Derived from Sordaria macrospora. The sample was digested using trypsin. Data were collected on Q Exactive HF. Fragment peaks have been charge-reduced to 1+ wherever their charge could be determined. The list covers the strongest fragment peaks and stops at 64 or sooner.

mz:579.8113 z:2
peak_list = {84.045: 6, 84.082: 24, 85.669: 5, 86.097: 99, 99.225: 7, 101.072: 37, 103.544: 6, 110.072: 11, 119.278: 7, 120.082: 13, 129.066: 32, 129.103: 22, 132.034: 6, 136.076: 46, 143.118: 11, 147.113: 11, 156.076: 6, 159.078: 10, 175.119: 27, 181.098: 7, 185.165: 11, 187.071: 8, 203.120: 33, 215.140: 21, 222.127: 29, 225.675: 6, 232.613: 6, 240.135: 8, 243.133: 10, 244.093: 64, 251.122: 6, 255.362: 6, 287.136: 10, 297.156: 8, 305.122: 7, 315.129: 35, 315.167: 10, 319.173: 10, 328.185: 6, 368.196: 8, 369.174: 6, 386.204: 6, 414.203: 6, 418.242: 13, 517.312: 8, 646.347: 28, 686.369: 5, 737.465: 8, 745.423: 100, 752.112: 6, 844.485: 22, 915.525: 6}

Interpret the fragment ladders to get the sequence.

Precursor m/z 579.8113, charge 2+, neutral mass 1157.608 Da.

y ions: C-terminus first, starting mass water plus a proton (19.018):
y1 175.119: +156.101 = R
y3 319.173: +144.054 = a gap (could be G + S, in either order)
y4 418.242: +99.069 = V
y5 517.312: +99.070 = V
y6 646.347: +129.035 = E
y7 745.423: +99.076 = V
y8 844.485: +99.062 = V
y9 915.525: +71.040 = A
Delta (MH+ - last y): 243.09 = a gap (could be D + Q, or E + N, or G + W, in either order)

From a start of one proton (1.007), the b ions read from the N-terminal end:
b ion 129.066: +128.059 = a gap (could be Q, or A + G, in either order)
b ion 244.093: +115.027 = D
b ion 315.129: +71.036 = A
b ion 414.203: +99.074 = V

Combined: {128.059}DAVVEVV{144.054}R. These steps give only the mass of each gap.

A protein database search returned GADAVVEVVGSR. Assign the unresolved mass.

128.059: GA, 128.059 by calculation
144.054: GS, 144.053 by calculation
Whole peptide: calculated 1157.604 Da, measured 1157.608.

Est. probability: 99%
Labelled peaks: 84.045 (immonium E-H2O), 101.072 (a2), 129.066 (b2), 159.078 (int(AD-CO)), 175.119 (y1), 187.071 (int(AD)), 244.093 (b3), 287.136 (a4), 315.129 (b4), 315.167 (y6-NH3²⁺), 319.173 (y3), 328.185 (int(VVE)), 386.204 (a5), 414.203 (b5), 418.242 (y4), 517.312 (y5), 646.347 (y6), 745.423 (y7), 844.485 (y8), 915.525 (y9)